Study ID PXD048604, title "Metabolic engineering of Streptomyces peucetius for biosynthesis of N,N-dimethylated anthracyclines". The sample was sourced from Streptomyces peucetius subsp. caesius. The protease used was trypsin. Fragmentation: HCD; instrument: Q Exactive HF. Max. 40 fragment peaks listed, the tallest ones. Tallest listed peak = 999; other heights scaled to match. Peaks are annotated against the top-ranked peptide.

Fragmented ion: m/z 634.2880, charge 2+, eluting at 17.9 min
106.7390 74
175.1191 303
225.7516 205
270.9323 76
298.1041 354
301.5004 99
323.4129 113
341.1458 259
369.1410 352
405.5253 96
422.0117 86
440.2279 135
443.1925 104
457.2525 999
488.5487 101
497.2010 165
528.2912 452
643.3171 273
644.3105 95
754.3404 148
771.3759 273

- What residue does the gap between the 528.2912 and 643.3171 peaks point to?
  Between the peaks lies a gap of 115.0259, matching aspartate (D), for which the residue mass is 115.0269.

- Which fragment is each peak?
  175.12 y1 +R; 457.25 y4 +PAN; 528.29 y5 +A; 643.32 y6 +D; 771.38 y7 +Q; 298.10 b3 +(-17.03)-QAD; 369.14 b4 +A; 497.20 b5 +Q; 440.23 y4-NH3; 341.15 a4; 443.19 internal-DAQQ

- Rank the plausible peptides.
  (-17.03)-QADAQQDAPANR, high

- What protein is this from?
  5-hydroxyisourate hydrolase (uraH, A0ABY6IE73), residues 80 to 91.

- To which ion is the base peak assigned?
  The ion at m/z 457.2525 is y4, corresponding to the last 4 residues (PANR), charge 1+.

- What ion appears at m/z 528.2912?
  The signal at m/z 528.2912 corresponds to y5, namely the last 5 residues (APANR), charge 1+.